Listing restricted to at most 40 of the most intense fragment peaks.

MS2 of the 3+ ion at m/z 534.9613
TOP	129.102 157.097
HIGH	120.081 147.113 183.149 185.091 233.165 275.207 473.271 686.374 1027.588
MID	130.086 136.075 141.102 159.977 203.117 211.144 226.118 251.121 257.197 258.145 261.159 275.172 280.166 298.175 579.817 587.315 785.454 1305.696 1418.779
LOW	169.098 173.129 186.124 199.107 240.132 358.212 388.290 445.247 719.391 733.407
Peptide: SPLFMGK(cam)VVNPTQK (prob. 70%)
Peak assignments: Imm-F = 120.081, y1-H2O+ = 129.102, y1-NH3+ = 130.086, y1+ = 147.113, a2+ = 157.097, internal PL-CO = 183.149, b2+ = 185.091, internal PT = 199.107, internal PL = 211.144, internal LF-CO = 233.165, y2-NH3+ = 258.145, internal LF = 261.159, y2+ = 275.172, b3-H2O+ = 280.166, b3+ = 298.175, y3-H2O+ = 358.212, b4+ = 445.247, y4+ = 473.271, y10++ = 579.817, y5+ = 587.315, y6+ = 686.374, y7+ = 785.454, y9+ = 1027.588, y11+ = 1305.696, y12+ = 1418.779

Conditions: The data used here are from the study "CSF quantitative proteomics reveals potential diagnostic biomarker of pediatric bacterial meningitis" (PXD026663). The sample originates from Homo sapiens. Proteins were digested with trypsin. The instrument was Q Exactive. Charge deconvolution was applied to those fragments whose charge was readable.